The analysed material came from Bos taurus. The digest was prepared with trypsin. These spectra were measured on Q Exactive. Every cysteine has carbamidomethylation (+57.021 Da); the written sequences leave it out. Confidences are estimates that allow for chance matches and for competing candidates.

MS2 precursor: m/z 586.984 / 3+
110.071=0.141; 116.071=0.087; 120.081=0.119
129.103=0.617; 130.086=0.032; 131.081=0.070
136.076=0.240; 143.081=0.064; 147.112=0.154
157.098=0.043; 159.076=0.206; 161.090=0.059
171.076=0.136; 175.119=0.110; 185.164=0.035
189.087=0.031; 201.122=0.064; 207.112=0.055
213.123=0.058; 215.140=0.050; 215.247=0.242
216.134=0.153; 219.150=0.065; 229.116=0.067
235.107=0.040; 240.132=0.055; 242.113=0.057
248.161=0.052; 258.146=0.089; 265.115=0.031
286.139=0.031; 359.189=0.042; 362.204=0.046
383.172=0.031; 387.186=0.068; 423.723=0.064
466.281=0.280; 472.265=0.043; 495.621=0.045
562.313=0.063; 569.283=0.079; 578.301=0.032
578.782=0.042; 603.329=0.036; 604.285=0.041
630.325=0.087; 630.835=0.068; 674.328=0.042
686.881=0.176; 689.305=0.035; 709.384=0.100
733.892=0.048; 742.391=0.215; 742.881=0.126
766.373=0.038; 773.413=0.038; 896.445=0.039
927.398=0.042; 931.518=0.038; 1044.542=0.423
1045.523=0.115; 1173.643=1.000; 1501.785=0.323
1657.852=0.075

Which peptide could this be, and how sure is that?
* TGVELSKPTHFTVNTK	0.99

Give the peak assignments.
m/z 147.112: y1
m/z 248.161: y2
m/z 362.204: y3
m/z 562.313: y5
m/z 709.384: y6
m/z 423.723: y7++
m/z 1044.542: y9
m/z 686.881: y12++
m/z 1501.785: y13
m/z 159.076: b2
m/z 258.146: b3
m/z 387.186: b4
m/z 129.103: y1-H2O
m/z 130.086: y1-NH3
m/z 116.071: y2-NH3++
m/z 578.301: y10-NH3++
m/z 742.391: y13-H2O++
m/z 742.881: y13-NH3++
m/z 240.132: b3-H2O
m/z 569.283: b6-H2O
m/z 131.081: a2
m/z 359.189: a4
m/z 286.139: internal-GVE
m/z 110.071: imm H
m/z 120.081: imm F

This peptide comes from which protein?
Filamin A (FLNA, F1N169), residues 885 to 900 (other genes whose proteins hold it: 1).

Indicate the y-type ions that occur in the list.
y1, y2, y3, y5, y6, y7, y9, y12 and y13.

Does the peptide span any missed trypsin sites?
No missed sites.